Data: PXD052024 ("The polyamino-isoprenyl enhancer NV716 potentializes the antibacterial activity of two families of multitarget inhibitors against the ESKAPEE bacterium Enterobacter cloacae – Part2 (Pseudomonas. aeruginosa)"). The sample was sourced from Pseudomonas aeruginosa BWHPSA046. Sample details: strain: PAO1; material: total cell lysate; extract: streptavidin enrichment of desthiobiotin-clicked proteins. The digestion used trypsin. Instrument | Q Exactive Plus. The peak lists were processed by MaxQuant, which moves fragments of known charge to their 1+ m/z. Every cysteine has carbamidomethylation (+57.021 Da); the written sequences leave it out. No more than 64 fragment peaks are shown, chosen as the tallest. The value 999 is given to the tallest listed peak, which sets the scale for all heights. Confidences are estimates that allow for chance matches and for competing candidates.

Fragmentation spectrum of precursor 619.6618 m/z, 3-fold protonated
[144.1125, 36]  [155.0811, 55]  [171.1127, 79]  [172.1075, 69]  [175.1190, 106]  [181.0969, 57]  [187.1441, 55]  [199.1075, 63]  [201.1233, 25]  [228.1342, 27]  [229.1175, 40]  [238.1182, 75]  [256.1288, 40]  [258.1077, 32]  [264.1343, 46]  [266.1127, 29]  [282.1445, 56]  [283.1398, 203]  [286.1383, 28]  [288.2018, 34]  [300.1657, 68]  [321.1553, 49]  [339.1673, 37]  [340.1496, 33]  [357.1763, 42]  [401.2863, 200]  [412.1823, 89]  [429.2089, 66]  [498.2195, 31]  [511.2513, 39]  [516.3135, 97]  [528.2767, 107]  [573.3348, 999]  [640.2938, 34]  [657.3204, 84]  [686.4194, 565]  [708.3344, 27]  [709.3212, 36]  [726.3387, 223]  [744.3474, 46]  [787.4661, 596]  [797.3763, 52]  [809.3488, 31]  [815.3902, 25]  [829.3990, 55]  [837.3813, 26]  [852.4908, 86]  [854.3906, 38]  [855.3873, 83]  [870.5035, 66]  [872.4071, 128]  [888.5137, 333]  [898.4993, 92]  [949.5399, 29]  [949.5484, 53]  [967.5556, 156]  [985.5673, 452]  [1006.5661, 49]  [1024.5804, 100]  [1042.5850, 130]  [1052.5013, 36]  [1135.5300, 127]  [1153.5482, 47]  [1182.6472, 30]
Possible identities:
1. [Carbamyl]-KQEVESAGPTTIGDLIR - 0.90
Modifications: carbamylation on the N-terminus
Calculated mass: 1855.9640 Da
Bonds covered: 16 of 16
Protein: Small ribosomal subunit protein bS1 (rpsA, Q9HZ71)
Neutral mass: 1855.964 Da
Labelled peaks: 144.11 -> a1, 155.08 -> internal GP, 171.11 -> internal IG, 172.11 -> b1, 175.12 -> y1, 181.10 -> internal PT-H2O, 199.11 -> internal PT, 201.12 -> internal EV-CO, 229.12 -> internal EV, 256.13 -> b4-NH3^2+, 258.11 -> internal QE, 283.14 -> b2-NH3, 286.14 -> internal IGD, 288.20 -> y2, 300.17 -> b2, 339.17 -> internal QEV-H2O, 357.18 -> internal QEV, 401.29 -> y3, 412.18 -> b3-NH3, 429.21 -> b3, 511.25 -> b4-NH3, 516.31 -> y4, 528.28 -> b4, 573.33 -> y5, 640.29 -> b5-NH3, 657.32 -> b5, 686.42 -> y6, 726.34 -> b6-H2O, 744.35 -> b6, 787.47 -> y7, 797.38 -> b7-H2O, 815.39 -> b7, 855.39 -> b8-NH3, 870.50 -> y8-H2O, 872.41 -> b8, 888.51 -> y8, 967.56 -> y9-H2O, 985.57 -> y9, 1024.58 -> y10-H2O, 1042.59 -> y10, 1052.50 -> b10-H2O, 1153.55 -> b11-H2O, 1182.65 -> y12-H2O